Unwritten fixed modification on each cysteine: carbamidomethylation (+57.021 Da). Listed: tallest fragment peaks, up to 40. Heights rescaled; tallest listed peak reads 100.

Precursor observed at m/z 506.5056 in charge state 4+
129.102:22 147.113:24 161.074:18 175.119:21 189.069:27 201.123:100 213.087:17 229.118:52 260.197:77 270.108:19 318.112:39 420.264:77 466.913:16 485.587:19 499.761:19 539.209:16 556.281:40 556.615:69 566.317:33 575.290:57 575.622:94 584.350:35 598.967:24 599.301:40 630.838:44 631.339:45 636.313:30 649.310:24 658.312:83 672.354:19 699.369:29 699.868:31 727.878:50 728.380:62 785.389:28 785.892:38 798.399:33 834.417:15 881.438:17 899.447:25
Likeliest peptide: VEAGPDGHEYEVRPVAAAR
Est. probability: 0.99
Mods: none; Theoretical neutral mass: 2021.9919 Da; Backbone bonds with an ion: 11 of 18; Order not shown by the fragments: V1-E2, Y10-E11, V12-R13, P14-A18
Ions assigned:
y1	175.119
y6	584.350
y8++	420.264
y10++	566.317
y11++	630.838
y12++	699.369
y13++	727.878
y13+++	485.587
y14++	785.389
y15+++	556.281
y16+++	575.290
y17+++	598.967
b2	229.118
a2	201.123
GPD internal	270.108
y15+++ M+1	556.615
y16+++ M+1	575.622
y17+++ M+1	599.301
y11++ M+1	631.339
y12++ M+1	699.868
y13++ M+1	728.380
y14++ M+1	785.892

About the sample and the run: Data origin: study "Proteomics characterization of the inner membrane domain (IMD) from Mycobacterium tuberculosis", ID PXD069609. The sample originates from Mycobacterium tuberculosis TBR27. Recorded for this sample: material: inner membrane domain fraction; medium: Middlebrook 7H9 with OADC. Proteins were proteolysed with trypsin. The instrument in this experiment was Q Exactive.